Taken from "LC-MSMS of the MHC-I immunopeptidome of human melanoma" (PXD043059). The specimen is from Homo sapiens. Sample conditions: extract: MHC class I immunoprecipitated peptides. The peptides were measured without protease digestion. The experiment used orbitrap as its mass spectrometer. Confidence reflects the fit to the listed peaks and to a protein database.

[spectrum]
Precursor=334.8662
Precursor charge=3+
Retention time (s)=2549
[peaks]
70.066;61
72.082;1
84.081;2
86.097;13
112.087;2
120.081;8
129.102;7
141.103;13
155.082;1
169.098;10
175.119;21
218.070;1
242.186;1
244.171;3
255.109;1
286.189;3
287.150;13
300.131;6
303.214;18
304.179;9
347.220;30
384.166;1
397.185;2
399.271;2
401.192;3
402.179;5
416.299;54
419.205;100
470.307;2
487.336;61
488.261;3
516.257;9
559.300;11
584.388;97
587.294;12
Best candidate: FRDPALKR
Certainty: very high
Mods: none
Elemental formula: C45H75N15O11
Theoretical neutral mass: 1001.5770 Da
Precursor mass error: -0.3 ppm
Bond coverage: 6 of 7
Protein: Large ribosomal subunit protein eL27 (RPL27, P61353)
Position in protein: 101-108
Protein's organism: Homo sapiens
Precursor neutral mass: 1001.577 Da
Residues the ladder does not order: F1-R2
Annotation: 70.066 imm P; 84.081 imm K-NH3; 86.097 imm L/I; 112.087 imm R-NH3; 120.081 imm F; 141.103 PA-CO internal; 169.098 PA internal; 175.119 y1; 242.186 LK internal; 244.171 y4++; 286.189 y2-NH3; 287.150 b2-NH3; 303.214 y2; 304.179 b2; 399.271 y3-NH3; 401.192 b3-H2O; 402.179 b3-NH3; 416.299 y3; 419.205 b3; 470.307 y4-NH3; 487.336 y4; 488.261 a4; 516.257 b4; 559.300 a5; 584.388 y5; 587.294 b5